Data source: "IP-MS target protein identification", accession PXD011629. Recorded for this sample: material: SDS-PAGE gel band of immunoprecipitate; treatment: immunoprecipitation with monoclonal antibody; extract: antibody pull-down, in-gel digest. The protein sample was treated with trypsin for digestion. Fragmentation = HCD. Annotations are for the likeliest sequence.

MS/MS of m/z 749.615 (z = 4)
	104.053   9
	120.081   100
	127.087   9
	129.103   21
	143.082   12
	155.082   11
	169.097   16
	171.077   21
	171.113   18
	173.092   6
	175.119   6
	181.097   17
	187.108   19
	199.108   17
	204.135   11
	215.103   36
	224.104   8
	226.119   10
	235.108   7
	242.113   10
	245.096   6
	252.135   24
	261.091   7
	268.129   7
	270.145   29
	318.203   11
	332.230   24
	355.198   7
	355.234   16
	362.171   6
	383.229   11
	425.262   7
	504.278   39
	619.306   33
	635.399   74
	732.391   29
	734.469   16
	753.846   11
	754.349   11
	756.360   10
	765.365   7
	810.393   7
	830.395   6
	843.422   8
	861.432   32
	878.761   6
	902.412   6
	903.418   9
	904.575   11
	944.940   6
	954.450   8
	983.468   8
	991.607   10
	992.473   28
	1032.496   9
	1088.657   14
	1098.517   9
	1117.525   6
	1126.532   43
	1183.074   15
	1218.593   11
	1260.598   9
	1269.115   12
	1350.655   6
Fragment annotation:
204.135 y2 +GK
332.230 y3 +K
504.278 y5 +GD
619.306 y6 +D
732.391 y7 +I
861.432 y8 +E
992.473 y9 +M
1350.655 y13
1032.496 y19²⁺
1126.532 y21²⁺ +GM
1183.074 y22²⁺ +I
1218.593 y23²⁺ +A
1269.115 y24²⁺ +T
878.761 y25³⁺ +P
215.103 b2 +VD
362.171 b3 +F
129.103 y1-H2O
843.422 y8-H2O
1117.525 y21-H2O²⁺
1260.598 y24-NH3²⁺
187.108 a2
155.082 internal-TA-H2O
171.113 internal-IG
173.092 internal-TA
181.097 internal-PT-H2O
199.108 internal-PT
252.135 internal-PTA-H2O
261.091 internal-ME
270.145 internal-PTA
383.229 internal-PTAI
104.053 imm M
120.081 imm F
First choice: VDFPTAIGMVVERDDGSTLMEIDGDKGK, 0.99
Chemical formula: C127H207N33O46S2 | Calculated monoisotopic mass: 2994.4314 Da | Matched intensity: 63% | Bonds covered: 15 of 27 | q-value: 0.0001 | Taxon: Homo sapiens | Observed mass: 2994.431 Da